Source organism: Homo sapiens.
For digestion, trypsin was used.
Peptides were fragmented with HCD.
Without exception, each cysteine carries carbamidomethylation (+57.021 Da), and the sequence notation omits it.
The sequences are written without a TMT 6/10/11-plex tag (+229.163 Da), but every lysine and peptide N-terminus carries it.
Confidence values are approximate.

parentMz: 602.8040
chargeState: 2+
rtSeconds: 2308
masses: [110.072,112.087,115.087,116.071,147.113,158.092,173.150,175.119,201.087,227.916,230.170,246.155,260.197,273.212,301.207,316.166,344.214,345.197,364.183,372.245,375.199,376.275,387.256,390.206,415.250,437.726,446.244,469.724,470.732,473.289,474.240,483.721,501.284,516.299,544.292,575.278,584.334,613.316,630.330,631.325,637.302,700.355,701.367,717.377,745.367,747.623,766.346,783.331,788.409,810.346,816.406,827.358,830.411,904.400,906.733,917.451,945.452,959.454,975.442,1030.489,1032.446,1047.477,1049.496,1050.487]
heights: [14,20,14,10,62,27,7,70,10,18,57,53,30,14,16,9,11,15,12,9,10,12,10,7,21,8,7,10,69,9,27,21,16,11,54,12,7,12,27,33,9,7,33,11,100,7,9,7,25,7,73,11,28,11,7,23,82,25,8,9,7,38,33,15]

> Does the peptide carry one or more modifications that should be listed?
No modification to report.

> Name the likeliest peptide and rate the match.
1. AAEEAEEAR | 99%

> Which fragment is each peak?
- 175.12: y1
- 246.16: y2
- 375.20: y3
- 575.28: y5
- 904.40: y8
- 301.21: b1
- 372.25: b2
- 501.28: b3
- 630.33: b4
- 701.37: b5
- 830.41: b6
- 959.45: b7
- 1030.49: b8
- 158.09: y1-NH3
- 273.21: a1
- 473.29: a3
- 112.09: Imm-R-NH3
- 230.17: tag ion

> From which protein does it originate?
Plectin (PLEC, Q15149), residues 2226 to 2234.

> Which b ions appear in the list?
b1, b2, b3, b4, b5, b6, b7 and b8.

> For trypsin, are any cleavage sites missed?
The peptide contains none.

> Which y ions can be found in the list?
y1, y2, y3, y5 and y8.